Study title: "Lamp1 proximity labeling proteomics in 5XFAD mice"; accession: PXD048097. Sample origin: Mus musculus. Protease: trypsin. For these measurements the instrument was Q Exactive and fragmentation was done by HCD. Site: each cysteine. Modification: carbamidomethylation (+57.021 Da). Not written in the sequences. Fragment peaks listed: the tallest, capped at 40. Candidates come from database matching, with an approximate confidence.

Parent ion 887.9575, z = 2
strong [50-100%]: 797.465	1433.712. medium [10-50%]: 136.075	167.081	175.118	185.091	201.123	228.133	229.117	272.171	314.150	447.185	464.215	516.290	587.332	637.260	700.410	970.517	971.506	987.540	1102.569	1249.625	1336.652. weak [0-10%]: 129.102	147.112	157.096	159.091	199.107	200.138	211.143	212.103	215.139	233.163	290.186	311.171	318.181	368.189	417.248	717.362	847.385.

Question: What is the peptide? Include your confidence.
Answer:
- IDIPSFDW[Trp->Kynurenin]PIAPFPR [probable, 90%]

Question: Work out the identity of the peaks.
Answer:
y7	797.465
y12	1433.712
y4	516.290
y8	987.540
internal PSFD	447.185
y5	587.332
y9	1102.569
b2	229.117
y10	1249.625
y11	1336.652
internal PS	185.091
internal PSFDW[Trp->Kynurenin]	637.260
y1	175.118
a2	201.123
y2	272.171
y6	700.410
internal PS-H2O	167.081
y8-NH3	970.517
immonium W	159.091
internal PS-CO	157.096
y12++	717.362
internal IP	211.143

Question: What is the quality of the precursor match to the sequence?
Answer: The calculated m/z is 887.9618, so the error is -4.8 ppm.

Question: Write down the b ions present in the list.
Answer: b2.